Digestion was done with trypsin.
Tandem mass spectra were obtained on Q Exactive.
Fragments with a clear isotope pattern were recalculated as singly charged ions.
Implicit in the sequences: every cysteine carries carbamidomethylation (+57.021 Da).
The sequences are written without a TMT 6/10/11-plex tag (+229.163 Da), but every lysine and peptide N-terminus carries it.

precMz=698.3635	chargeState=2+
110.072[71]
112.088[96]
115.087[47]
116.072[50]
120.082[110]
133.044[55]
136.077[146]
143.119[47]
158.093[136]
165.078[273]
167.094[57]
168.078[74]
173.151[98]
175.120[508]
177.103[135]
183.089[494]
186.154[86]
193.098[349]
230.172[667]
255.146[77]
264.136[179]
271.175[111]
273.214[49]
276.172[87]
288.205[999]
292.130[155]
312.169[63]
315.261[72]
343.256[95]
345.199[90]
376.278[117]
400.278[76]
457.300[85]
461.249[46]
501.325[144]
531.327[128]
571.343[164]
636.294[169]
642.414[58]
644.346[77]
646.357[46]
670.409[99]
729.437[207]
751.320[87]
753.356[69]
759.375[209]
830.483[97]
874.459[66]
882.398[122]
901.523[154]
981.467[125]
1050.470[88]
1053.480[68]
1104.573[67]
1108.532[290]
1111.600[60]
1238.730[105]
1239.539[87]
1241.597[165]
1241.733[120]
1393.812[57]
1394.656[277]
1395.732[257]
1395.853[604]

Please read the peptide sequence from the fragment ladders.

A precursor at m/z 698.3635 with charge 2+ means a neutral mass of 1394.712 Da.

y series (read from the C-terminus; start 19.018, water plus a proton):
y1 175.120: +156.102 = R
y2 288.205: +113.085 = L/I
y? 1053.480: +765.275 = a gap, not read here
Subtracting the last y ion from MH+: 342.24 = L/I with the terminal +229.16

b ladder as read from the N-terminus, with a proton (1.007) as the base:
b1 343.256: +342.249 = L/I with the terminal +229.16
b2 457.300: +114.044 = N
b3 571.343: +114.043 = N
b4 670.409: +99.066 = V
b? 1108.532: +438.123 = a gap, not read here
Step from the last b ion to MH+ less water: 269.18 = a gap consistent with L/I + R

These singly charged ions give only part of the sequence: LNNV<438.123>LR. I and L are not distinguished.

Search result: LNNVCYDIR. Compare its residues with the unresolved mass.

438.123: C(cam)YD, 438.121 by calculation
Calculated mass 1394.718 Da; observed 1394.712 Da.

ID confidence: 0.98
Explained peaks: 175.120 y1 | 288.205 y2 | 1053.480 y8 | 343.256 b1 | 457.300 b2 | 571.343 b3 | 670.409 b4 | 1108.532 b7 | 158.093 y1-NH3 | 271.175 y2-NH3 | 315.261 a1 | 642.414 a4 | 1395.732 p | 112.088 imm(R-NH3) | 133.044 imm(C(cam)) | 136.077 imm(Y) | 230.172 intact tag